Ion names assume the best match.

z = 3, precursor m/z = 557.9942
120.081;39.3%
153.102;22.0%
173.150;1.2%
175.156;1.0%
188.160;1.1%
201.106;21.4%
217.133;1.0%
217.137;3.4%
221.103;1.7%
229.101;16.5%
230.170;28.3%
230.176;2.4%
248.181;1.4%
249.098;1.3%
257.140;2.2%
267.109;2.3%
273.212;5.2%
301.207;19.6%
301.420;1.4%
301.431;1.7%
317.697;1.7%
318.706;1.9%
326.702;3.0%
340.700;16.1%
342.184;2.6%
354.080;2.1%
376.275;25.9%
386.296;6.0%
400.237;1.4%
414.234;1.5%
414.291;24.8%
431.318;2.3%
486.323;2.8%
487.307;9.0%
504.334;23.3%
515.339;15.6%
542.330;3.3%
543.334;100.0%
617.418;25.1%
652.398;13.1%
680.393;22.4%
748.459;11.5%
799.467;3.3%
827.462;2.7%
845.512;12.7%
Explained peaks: 376.275 y1 +K(+229.16), 504.334 y2 +Q, 617.418 y3 +L, 748.459 y4 +M, 845.512 y5 +P, 301.207 b1 +(+229.16)-A, 414.291 b2 +L, 543.334 b3 +E, 680.393 b4 +H, 340.700 b4++, 827.462 b5 +F, 414.234 b5++, 486.323 y2-H2O, 487.307 y2-NH3, 273.212 a1, 386.296 a2, 515.339 a3, 652.398 a4, 799.467 a5, 201.106 PM-CO internal, 229.101 PM internal, 249.098 EH-H2O internal, 267.109 EH internal, 342.184 PML internal, 120.081 F immonium, 230.170 whole tag
Proposed peptide: (+229.16)-ALEHFPMLQK(+229.16) (99%)
Modified residues: a TMT 6/10/11-plex tag on the N-terminus and a TMT 6/10/11-plex tag on K10 | Molecular formula: C72[13C]8H128N16[15N]2O18S | Precursor mass error: +1.4 ppm | Cleavages seen: 9 of 9 | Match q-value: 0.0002 | Source protein: Glycerol-3-phosphate dehydrogenase, mitochondrial (Gpd2, Q64521) | Position in protein: 200-209 | Measured neutral mass: 1670.961 Da

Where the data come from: Sample organism: Mus musculus. The digesting enzyme was trypsin. Run on Q Exactive HF, fragmented with HCD.